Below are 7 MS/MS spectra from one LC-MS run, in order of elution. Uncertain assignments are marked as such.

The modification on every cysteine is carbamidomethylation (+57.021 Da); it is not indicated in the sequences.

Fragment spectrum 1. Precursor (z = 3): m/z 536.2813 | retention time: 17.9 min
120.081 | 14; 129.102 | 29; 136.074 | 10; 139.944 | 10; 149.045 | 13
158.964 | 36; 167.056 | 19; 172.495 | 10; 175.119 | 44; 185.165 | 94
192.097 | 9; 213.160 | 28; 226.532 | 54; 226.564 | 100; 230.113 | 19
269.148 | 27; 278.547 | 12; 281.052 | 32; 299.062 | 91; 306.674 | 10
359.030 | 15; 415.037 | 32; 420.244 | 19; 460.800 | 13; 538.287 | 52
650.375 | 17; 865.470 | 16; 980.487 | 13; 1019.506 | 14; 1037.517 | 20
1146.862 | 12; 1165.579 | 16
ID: IVQTQGN[Deamidated]TNIPQHR
Confidence: strong
Alternatives: IVQTQGNTN[Deamidated]IPQHR (very weak)
Modifications: deamidation on N7
Bonds covered: 8 of 13
Measured neutral mass: 1605.822 Da
Annotation for the leading candidate:
120.081 | 14 (?); 129.102 | 29 (?); 136.074 | 10 (?); 139.944 | 10 (?); 149.045 | 13 (?)
158.964 | 36 (?); 167.056 | 19 (?); 172.495 | 10 (?); 175.119 | 44 (y1); 185.165 | 94 (a2)
192.097 | 9 (?); 213.160 | 28 (b2); 226.532 | 54 (?); 226.564 | 100 (?); 230.113 | 19 (?)
269.148 | 27 (y4++); 278.547 | 12 (?); 281.052 | 32 (?); 299.062 | 91 (?); 306.674 | 10 (?)
359.030 | 15 (?); 415.037 | 32 (?); 420.244 | 19 (?); 460.800 | 13 (?); 538.287 | 52 (?)
650.375 | 17 (y5); 865.470 | 16 (y7); 980.487 | 13 (y8); 1019.506 | 14 (y9-H2O); 1037.517 | 20 (y9)
1146.862 | 12 (?); 1165.579 | 16 (y10)

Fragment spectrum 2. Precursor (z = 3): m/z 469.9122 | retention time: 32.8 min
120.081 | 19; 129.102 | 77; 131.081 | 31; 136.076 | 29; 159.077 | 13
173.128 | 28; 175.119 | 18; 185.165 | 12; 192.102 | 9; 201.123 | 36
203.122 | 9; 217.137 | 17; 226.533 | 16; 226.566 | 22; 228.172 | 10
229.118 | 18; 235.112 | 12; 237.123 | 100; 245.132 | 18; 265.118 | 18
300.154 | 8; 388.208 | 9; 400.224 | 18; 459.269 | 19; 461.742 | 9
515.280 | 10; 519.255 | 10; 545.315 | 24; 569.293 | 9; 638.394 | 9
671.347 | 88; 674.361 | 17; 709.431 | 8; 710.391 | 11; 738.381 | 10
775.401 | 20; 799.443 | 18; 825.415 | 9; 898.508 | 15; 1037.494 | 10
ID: SAIVDFTEGGQKR
Confidence: very strong
Alternatives: none
Modifications: none
Bonds covered: 7 of 12
Measured neutral mass: 1406.715 Da
Termini: one end was not made by the enzyme
Annotation:
120.081 | 19 (immonium F); 129.102 | 77 (?); 131.081 | 31 (a2); 136.076 | 29 (?); 159.077 | 13 (b2)
173.128 | 28 (?); 175.119 | 18 (y1); 185.165 | 12 (?); 192.102 | 9 (?); 201.123 | 36 (?)
203.122 | 9 (?); 217.137 | 17 (?); 226.533 | 16 (?); 226.566 | 22 (?); 228.172 | 10 (?)
229.118 | 18 (?); 235.112 | 12 (?); 237.123 | 100 (?); 245.132 | 18 (?); 265.118 | 18 (?)
300.154 | 8 (?); 388.208 | 9 (y7++); 400.224 | 18 (?); 459.269 | 19 (?); 461.742 | 9 (y8++)
515.280 | 10 (?); 519.255 | 10 (y9++); 545.315 | 24 (y5); 569.293 | 9 (?); 638.394 | 9 (?)
671.347 | 88 (?); 674.361 | 17 (y6); 709.431 | 8 (?); 710.391 | 11 (?); 738.381 | 10 (?)
775.401 | 20 (y7); 799.443 | 18 (?); 825.415 | 9 (?); 898.508 | 15 (?); 1037.494 | 10 (y9)

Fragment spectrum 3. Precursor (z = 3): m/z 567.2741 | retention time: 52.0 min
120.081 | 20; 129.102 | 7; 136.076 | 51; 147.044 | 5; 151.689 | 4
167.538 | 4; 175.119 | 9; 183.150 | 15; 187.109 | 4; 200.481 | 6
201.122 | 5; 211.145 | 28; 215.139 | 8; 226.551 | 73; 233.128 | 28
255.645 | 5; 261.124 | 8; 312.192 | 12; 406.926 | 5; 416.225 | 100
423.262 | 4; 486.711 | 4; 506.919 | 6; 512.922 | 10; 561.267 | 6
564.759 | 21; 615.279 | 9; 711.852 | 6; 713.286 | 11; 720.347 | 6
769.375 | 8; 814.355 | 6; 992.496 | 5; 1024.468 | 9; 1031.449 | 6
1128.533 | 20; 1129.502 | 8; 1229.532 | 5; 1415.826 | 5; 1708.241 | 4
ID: YPPLTPFDHTDPGSR
Confidence: strong
Alternatives: none
Modifications: none
Bonds covered: 7 of 14
Measured neutral mass: 1698.800 Da
Termini: one end was not made by the enzyme
Annotation:
120.081 | 20 (immonium F); 129.102 | 7 (?); 136.076 | 51 (immonium Y); 147.044 | 5 (?); 151.689 | 4 (?)
167.538 | 4 (?); 175.119 | 9 (y1); 183.150 | 15 (int. PL-CO); 187.109 | 4 (?); 200.481 | 6 (?)
201.122 | 5 (?); 211.145 | 28 (int. PL); 215.139 | 8 (int. LT); 226.551 | 73 (?); 233.128 | 28 (a2)
255.645 | 5 (?); 261.124 | 8 (b2); 312.192 | 12 (int. PLT); 406.926 | 5 (?); 416.225 | 100 (y4)
423.262 | 4 (?); 486.711 | 4 (?); 506.919 | 6 (?); 512.922 | 10 (y14+++); 561.267 | 6 (precursor-H2O+++)
564.759 | 21 (y10++); 615.279 | 9 (y11++); 711.852 | 6 (?); 713.286 | 11 (int. PFDHTD); 720.347 | 6 (y13++)
769.375 | 8 (?); 814.355 | 6 (?); 992.496 | 5 (?); 1024.468 | 9 (?); 1031.449 | 6 (y9)
1128.533 | 20 (?); 1129.502 | 8 (?); 1229.532 | 5 (y11); 1415.826 | 5 (?); 1708.241 | 4 (?)

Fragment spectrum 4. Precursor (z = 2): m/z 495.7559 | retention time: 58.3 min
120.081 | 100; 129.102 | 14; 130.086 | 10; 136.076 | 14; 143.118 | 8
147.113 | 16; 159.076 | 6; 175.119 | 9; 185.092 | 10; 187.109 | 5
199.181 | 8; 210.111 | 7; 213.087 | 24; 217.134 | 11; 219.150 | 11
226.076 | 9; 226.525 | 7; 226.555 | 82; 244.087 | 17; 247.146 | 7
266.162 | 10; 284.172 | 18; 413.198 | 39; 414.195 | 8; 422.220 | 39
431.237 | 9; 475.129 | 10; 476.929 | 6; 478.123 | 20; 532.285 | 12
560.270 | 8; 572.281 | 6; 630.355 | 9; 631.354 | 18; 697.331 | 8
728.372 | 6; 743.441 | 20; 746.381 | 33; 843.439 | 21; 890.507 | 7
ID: FPDVTFHK
Confidence: very strong
Alternatives: none
Modifications: none
Bonds covered: 7 of 7
Measured neutral mass: 989.497 Da
Termini: one end was not made by the enzyme
Annotation:
120.081 | 100 (immonium F); 129.102 | 14 (y1-H2O); 130.086 | 10 (y1-NH3); 136.076 | 14 (?); 143.118 | 8 (?)
147.113 | 16 (y1); 159.076 | 6 (?); 175.119 | 9 (?); 185.092 | 10 (int. PD-CO); 187.109 | 5 (?)
199.181 | 8 (?); 210.111 | 7 (?); 213.087 | 24 (int. PD); 217.134 | 11 (a2); 219.150 | 11 (?)
226.076 | 9 (?); 226.525 | 7 (?); 226.555 | 82 (?); 244.087 | 17 (?); 247.146 | 7 (?)
266.162 | 10 (y2-H2O); 284.172 | 18 (y2); 413.198 | 39 (?); 414.195 | 8 (?); 422.220 | 39 (y7++)
431.237 | 9 (y3); 475.129 | 10 (?); 476.929 | 6 (?); 478.123 | 20 (?); 532.285 | 12 (y4)
560.270 | 8 (b5); 572.281 | 6 (?); 630.355 | 9 (?); 631.354 | 18 (y5); 697.331 | 8 (int. PDVTFH)
728.372 | 6 (y6-H2O); 743.441 | 20 (?); 746.381 | 33 (y6); 843.439 | 21 (y7); 890.507 | 7 (?)

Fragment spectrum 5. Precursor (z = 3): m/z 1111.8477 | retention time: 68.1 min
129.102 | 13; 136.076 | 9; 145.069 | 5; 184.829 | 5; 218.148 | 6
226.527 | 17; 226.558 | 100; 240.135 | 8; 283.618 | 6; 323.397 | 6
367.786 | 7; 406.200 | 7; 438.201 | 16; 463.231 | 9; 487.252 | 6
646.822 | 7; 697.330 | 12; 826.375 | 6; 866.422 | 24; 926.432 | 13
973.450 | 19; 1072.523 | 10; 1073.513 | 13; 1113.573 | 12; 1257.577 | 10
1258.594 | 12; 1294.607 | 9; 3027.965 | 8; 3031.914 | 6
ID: YLEKPVATYAM[Oxidation]YGDGASNQGQVFEAYNMAK via the M+1 peak
Confidence: strong
Alternatives: none
Modifications: oxidation on M11
Bonds covered: 8 of 29
Measured neutral mass: 3332.521 Da (M+1 peak)
Annotation:
129.102 | 13 (y1-H2O); 136.076 | 9 (immonium Y); 145.069 | 5 (?); 184.829 | 5 (?); 218.148 | 6 (y2)
226.527 | 17 (?); 226.558 | 100 (?); 240.135 | 8 (?); 283.618 | 6 (?); 323.397 | 6 (?)
367.786 | 7 (?); 406.200 | 7 (b3); 438.201 | 16 (?); 463.231 | 9 (y4); 487.252 | 6 (?)
646.822 | 7 (?); 697.330 | 12 (y6); 826.375 | 6 (y7); 866.422 | 24 (?); 926.432 | 13 (?)
973.450 | 19 (y8); 1072.523 | 10 (y9); 1073.513 | 13 (?); 1113.573 | 12 (?); 1257.577 | 10 (y11)
1258.594 | 12 (?); 1294.607 | 9 (?); 3027.965 | 8 (?); 3031.914 | 6 (?)

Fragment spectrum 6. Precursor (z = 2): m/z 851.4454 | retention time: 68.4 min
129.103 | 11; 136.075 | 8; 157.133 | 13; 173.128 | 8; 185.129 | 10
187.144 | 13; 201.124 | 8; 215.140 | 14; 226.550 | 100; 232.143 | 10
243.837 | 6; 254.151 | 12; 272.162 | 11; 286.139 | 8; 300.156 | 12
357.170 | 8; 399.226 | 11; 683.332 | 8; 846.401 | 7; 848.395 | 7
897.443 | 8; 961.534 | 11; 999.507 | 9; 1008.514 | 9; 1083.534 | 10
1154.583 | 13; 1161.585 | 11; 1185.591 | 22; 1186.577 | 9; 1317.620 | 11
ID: LASLYASVRPGDPLDQ
Confidence: strong
Alternatives: none
Modifications: none
Bonds covered: 7 of 15
Measured neutral mass: 1700.876 Da
Termini: one end was not made by the enzyme
Annotation:
129.103 | 11 (?); 136.075 | 8 (immonium Y); 157.133 | 13 (a2); 173.128 | 8 (?); 185.129 | 10 (b2)
187.144 | 13 (?); 201.124 | 8 (?); 215.140 | 14 (?); 226.550 | 100 (?); 232.143 | 10 (?)
243.837 | 6 (?); 254.151 | 12 (b3-H2O); 272.162 | 11 (b3); 286.139 | 8 (?); 300.156 | 12 (?)
357.170 | 8 (y3-H2O); 399.226 | 11 (?); 683.332 | 8 (?); 846.401 | 7 (?); 848.395 | 7 (?)
897.443 | 8 (y8); 961.534 | 11 (b9); 999.507 | 9 (?); 1008.514 | 9 (?); 1083.534 | 10 (y10)
1154.583 | 13 (y11); 1161.585 | 11 (?); 1185.591 | 22 (?); 1186.577 | 9 (?); 1317.620 | 11 (y12)

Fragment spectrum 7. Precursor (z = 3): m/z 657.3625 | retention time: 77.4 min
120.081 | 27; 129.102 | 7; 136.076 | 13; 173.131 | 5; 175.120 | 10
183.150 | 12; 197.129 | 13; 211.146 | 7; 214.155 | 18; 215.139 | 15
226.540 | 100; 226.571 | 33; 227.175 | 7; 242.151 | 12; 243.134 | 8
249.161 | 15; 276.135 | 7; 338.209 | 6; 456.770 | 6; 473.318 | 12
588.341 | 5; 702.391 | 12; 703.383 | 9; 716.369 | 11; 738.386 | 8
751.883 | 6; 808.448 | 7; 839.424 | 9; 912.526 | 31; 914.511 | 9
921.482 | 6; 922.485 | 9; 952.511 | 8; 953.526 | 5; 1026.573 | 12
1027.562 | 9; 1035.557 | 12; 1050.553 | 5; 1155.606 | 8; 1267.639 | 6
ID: QIILAFQ[Deamidated]ENPINDLGKR
Confidence: moderate
Alternatives: QIILAFQEN[Deamidated]PINDLGKR (very weak)
Measured neutral mass: 1969.066 Da
Annotation for the leading candidate:
120.081 | 27 (immonium F); 129.102 | 7 (?); 136.076 | 13 (?); 173.131 | 5 (?); 175.120 | 10 (y1)
183.150 | 12 (?); 197.129 | 13 (?); 211.146 | 7 (?); 214.155 | 18 (a2); 215.139 | 15 (?)
226.540 | 100 (?); 226.571 | 33 (?); 227.175 | 7 (?); 242.151 | 12 (b2); 243.134 | 8 (?)
249.161 | 15 (?); 276.135 | 7 (?); 338.209 | 6 (b3-NH3); 456.770 | 6 (y8++); 473.318 | 12 (y4)
588.341 | 5 (y5); 702.391 | 12 (y6); 703.383 | 9 (?); 716.369 | 11 (y12++); 738.386 | 8 (?)
751.883 | 6 (y13++); 808.448 | 7 (?); 839.424 | 9 (?); 912.526 | 31 (y8); 914.511 | 9 (?)
921.482 | 6 (?); 922.485 | 9 (?); 952.511 | 8 (?); 953.526 | 5 (?); 1026.573 | 12 (y9)
1027.562 | 9 (?); 1035.557 | 12 (?); 1050.553 | 5 (?); 1155.606 | 8 (b10); 1267.639 | 6 (y11-NH3)

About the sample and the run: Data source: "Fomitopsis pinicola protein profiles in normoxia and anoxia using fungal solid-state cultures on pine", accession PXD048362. Origin (species): Fomitopsis pinicola. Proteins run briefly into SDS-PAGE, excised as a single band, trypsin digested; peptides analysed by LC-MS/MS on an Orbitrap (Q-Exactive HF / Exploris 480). The proteins underwent trypsin digestion. Acquisition was done on Orbitrap Exploris 480.